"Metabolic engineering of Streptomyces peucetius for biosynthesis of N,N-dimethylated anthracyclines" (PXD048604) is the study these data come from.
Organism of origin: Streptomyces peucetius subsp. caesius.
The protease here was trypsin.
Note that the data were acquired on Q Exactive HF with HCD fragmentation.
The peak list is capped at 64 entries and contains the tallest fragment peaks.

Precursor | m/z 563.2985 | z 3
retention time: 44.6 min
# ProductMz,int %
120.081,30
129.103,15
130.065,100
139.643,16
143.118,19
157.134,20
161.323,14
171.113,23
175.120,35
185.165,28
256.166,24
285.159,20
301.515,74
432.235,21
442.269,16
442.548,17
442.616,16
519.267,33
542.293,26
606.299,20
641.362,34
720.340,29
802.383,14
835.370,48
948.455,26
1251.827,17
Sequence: VASQGVVVIDNSSAWR
Estimated probability: 99%
Close rivals: none found
Mods: none | Chemical formula: C73H118N22O24 | Monoisotopic mass: 1686.8689 Da | Protein: Aspartate-semialdehyde dehydrogenase (asd, A0ABY6IJY3) | Protein positions: 82-97 | Measured neutral mass: 1686.874 Da
Peak annotations:
  175.120 y1
  432.235 y3
  519.267 y4
  606.299 y5
  720.340 y6
  835.370 y7
  948.455 y8
  171.113 b2
  542.293 b6
  641.362 b7
  143.118 a2
  256.166 internal GVV